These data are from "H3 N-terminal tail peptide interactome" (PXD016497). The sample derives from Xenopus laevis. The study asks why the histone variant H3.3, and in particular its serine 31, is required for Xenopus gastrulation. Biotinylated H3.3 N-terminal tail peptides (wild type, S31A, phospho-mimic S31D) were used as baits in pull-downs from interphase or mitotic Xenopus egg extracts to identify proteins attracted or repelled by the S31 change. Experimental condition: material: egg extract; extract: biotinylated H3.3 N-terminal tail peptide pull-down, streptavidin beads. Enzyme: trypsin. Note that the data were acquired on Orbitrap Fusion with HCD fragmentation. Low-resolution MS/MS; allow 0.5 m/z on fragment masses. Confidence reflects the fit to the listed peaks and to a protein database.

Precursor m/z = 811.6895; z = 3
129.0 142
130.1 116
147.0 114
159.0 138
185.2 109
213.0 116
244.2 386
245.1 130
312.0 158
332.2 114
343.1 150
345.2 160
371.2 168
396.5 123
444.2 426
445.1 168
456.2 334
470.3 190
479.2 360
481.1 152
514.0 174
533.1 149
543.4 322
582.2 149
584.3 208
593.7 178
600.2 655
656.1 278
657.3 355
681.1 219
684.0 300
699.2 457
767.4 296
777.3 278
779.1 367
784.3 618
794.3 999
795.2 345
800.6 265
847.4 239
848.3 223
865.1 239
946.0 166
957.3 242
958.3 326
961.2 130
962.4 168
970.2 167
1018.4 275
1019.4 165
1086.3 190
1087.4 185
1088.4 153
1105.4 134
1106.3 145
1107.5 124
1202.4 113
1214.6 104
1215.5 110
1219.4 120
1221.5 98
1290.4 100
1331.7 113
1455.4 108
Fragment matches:
b14^2 794.3
b12-18^2 699.2
b4 444.2
y2 244.2
b8^2 479.2
y10 1018.4
b8 957.3
y8 847.4
b9 1086.3
b4 isotope 445.1
y10 isotope 1019.4
y3 345.2
y9^2 481.1
b3 343.1
y5 533.1
a1 or y1-18 129.0
imm W 159.0
y11 1105.4
y9 961.2
y12 1219.4
y1 147.0
b10 1214.6
Candidate: RGETPDWDEQNSGNADQTSTPK (prob. 99%)
PTMs: none; Molecular formula: C98H149N31O42; Theoretical neutral mass: 2432.0476 Da; Intensity explained: 37%; Bonds covered: 13 of 21; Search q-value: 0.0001; Observed mass: 2432.047 Da; Residues the ladder does not order: R1-E3, P5-D8, A15-Q17, T18-S19